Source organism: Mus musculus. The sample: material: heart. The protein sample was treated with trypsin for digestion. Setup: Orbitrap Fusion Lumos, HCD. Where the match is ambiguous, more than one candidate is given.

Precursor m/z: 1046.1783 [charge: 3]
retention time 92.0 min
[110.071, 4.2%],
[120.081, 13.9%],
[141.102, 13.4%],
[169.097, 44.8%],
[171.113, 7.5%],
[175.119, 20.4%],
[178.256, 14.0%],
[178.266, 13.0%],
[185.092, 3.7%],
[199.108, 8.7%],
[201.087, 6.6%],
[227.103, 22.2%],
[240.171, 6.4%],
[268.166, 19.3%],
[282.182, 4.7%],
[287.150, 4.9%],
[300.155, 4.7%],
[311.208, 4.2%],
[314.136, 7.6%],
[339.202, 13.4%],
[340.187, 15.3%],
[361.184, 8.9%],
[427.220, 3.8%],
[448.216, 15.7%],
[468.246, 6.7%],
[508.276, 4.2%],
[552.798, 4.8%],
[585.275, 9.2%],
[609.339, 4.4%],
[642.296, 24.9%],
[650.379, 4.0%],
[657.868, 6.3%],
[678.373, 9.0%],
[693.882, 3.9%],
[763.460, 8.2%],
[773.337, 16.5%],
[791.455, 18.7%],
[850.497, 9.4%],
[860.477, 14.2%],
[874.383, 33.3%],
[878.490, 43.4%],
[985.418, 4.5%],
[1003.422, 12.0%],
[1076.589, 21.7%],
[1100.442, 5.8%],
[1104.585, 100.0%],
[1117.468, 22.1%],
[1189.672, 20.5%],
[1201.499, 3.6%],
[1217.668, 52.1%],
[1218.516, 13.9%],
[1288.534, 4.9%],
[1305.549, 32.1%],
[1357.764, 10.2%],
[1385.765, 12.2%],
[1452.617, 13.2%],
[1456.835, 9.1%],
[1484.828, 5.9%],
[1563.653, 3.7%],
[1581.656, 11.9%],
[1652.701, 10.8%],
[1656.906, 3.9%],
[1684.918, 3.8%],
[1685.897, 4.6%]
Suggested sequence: FRLNFLSPELPAVAEFSTNETMGHSADR [0.99]
Modified residues: none; Theoretical neutral mass: 3135.5084 Da; Mass error: +1.5 ppm; Explained intensity: 95%; Bonds covered: 21 of 27; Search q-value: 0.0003; Observed mass: 3135.513 Da; Order taken from the database: F1-F5, P8-E9, A26-D27
Annotation:
[110.071, 4.2%] immonium H,
[120.081, 13.9%] immonium F,
[141.102, 13.4%] internal PA-CO,
[169.097, 44.8%] internal PA,
[171.113, 7.5%] internal AV,
[175.119, 20.4%] y1,
[178.256, 14.0%] ?,
[178.266, 13.0%] ?,
[185.092, 3.7%] internal SP,
[199.108, 8.7%] internal PE-CO,
[201.087, 6.6%] internal AE,
[227.103, 22.2%] internal PE,
[240.171, 6.4%] ?,
[268.166, 19.3%] internal PAV,
[282.182, 4.7%] internal LPA,
[287.150, 4.9%] b2-NH3,
[300.155, 4.7%] internal VAE,
[311.208, 4.2%] ?,
[314.136, 7.6%] internal SPE,
[339.202, 13.4%] internal PAVA,
[340.187, 15.3%] internal PEL,
[361.184, 8.9%] y3,
[427.220, 3.8%] internal LSPE,
[448.216, 15.7%] y4,
[468.246, 6.7%] internal PAVAE,
[508.276, 4.2%] internal PELPA,
[552.798, 4.8%] b9++,
[585.275, 9.2%] y5,
[609.339, 4.4%] b10++,
[642.296, 24.9%] y6,
[650.379, 4.0%] a5,
[657.868, 6.3%] b11++,
[678.373, 9.0%] b5,
[693.882, 3.9%] ?,
[763.460, 8.2%] a6,
[773.337, 16.5%] y7,
[791.455, 18.7%] b6,
[850.497, 9.4%] a7,
[860.477, 14.2%] b7-H2O,
[874.383, 33.3%] y8,
[878.490, 43.4%] b7,
[985.418, 4.5%] y9-H2O,
[1003.422, 12.0%] y9,
[1076.589, 21.7%] a9,
[1100.442, 5.8%] y10-NH3,
[1104.585, 100.0%] b9,
[1117.468, 22.1%] y10,
[1189.672, 20.5%] a10,
[1201.499, 3.6%] y11-NH3,
[1217.668, 52.1%] b10,
[1218.516, 13.9%] y11,
[1288.534, 4.9%] y12-NH3,
[1305.549, 32.1%] y12,
[1357.764, 10.2%] a12,
[1385.765, 12.2%] b12,
[1452.617, 13.2%] y13,
[1456.835, 9.1%] a13,
[1484.828, 5.9%] b13,
[1563.653, 3.7%] y14-H2O,
[1581.656, 11.9%] y14,
[1652.701, 10.8%] y15,
[1656.906, 3.9%] a15,
[1684.918, 3.8%] b15,
[1685.897, 4.6%] ?